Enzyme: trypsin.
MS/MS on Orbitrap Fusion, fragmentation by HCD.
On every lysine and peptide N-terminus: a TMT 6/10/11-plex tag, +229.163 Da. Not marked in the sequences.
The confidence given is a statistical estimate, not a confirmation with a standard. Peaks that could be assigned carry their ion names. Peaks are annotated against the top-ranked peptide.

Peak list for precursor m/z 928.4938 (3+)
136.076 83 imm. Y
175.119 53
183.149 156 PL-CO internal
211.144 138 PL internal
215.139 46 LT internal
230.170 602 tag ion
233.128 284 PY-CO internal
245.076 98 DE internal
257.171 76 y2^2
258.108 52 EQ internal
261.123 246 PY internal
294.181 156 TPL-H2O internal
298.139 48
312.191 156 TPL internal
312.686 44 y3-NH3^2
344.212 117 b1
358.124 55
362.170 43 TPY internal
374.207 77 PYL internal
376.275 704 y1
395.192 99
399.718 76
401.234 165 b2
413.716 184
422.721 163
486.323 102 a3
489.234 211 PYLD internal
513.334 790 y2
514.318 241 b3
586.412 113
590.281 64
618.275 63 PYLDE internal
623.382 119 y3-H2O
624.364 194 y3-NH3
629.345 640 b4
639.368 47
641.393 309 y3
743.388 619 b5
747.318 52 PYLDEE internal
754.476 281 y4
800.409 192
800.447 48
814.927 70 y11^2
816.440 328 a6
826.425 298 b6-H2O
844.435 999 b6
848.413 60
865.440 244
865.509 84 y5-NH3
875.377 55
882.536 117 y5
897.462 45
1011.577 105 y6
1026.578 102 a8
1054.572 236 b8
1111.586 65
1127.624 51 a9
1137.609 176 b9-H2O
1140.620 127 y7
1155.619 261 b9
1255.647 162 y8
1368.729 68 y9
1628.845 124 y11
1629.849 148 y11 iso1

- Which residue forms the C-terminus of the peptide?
  K, that is, lysine.

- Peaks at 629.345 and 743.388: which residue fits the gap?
  Difference 114.043, in line with asparagine (N) (residue mass 114.043).

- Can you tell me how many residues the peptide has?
  It has 20 residues.

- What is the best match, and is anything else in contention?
  NGIDNTPLTPYLDEEQLQHK
Chance of being right: 99%

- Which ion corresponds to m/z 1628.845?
  The m/z 1628.845 peak is y11, meaning the last 11 residues (PYLDEEQLQHK), charge 1+.

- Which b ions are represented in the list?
  b1, b2, b3, b4, b5, b6, b8 and b9.

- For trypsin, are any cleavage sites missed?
  Zero missed sites.